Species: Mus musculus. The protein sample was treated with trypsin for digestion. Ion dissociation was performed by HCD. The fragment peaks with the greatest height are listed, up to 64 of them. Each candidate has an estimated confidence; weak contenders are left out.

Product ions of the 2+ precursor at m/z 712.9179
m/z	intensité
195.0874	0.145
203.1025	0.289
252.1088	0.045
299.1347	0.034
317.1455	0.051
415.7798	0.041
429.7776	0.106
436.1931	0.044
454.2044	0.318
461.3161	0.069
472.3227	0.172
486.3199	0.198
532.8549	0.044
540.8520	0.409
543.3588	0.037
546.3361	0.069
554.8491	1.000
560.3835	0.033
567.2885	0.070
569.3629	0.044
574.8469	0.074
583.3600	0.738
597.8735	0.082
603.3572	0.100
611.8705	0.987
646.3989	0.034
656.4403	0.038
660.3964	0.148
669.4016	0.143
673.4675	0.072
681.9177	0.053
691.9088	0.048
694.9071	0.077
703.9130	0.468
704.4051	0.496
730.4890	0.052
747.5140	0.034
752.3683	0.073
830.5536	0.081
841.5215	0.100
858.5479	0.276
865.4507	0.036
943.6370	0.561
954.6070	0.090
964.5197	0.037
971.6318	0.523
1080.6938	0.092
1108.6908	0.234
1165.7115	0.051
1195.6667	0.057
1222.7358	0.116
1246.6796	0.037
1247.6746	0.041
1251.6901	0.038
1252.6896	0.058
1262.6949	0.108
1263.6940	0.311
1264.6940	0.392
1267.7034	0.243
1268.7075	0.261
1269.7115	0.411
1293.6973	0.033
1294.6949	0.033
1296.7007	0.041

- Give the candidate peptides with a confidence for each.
  [TMTpro]-RVLGQLHGGPS
Probability correct: 99%

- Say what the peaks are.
  203.10 (y2+), 317.15 (y4+), 454.20 (y5+), 567.29 (y6+), 752.37 (y8+), 865.45 (y9+), 964.52 (y10+), 461.32 (b1+), 560.38 (b2+), 673.47 (b3+), 730.49 (b4+), 858.55 (b5+), 429.78 (b5++), 971.63 (b6+), 486.32 (b6++), 1108.69 (b7+), 554.85 (b7++), 1165.71 (b8+), 583.36 (b8++), 1222.74 (b9+), 611.87 (b9++), 660.40 (b10++), 299.13 (y4-H2O+), 436.19 (y5-H2O+), 543.36 (b2-NH3+), 656.44 (b3-NH3+), 841.52 (b5-NH3+), 954.61 (b6-NH3+), 546.34 (b7-NH3++), 574.85 (b8-NH3++), 603.36 (b9-NH3++), 830.55 (a5+), 943.64 (a6+), 1080.69 (a7+), 703.91 (prec-H2O++), 704.41 (prec-NH3++), 195.09 (internal HG), 252.11 (internal HGG)

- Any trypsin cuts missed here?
  Count: 1. Location: after R1.

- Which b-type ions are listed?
  b1, b2, b3, b4, b5, b6, b7, b8, b9 and b10.

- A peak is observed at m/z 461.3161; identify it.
  What appears at m/z 461.3161 is b1+, namely the first residue (R), charge 1+.

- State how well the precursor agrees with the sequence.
  By calculation the m/z is 712.9183, which means an error of -0.6 ppm.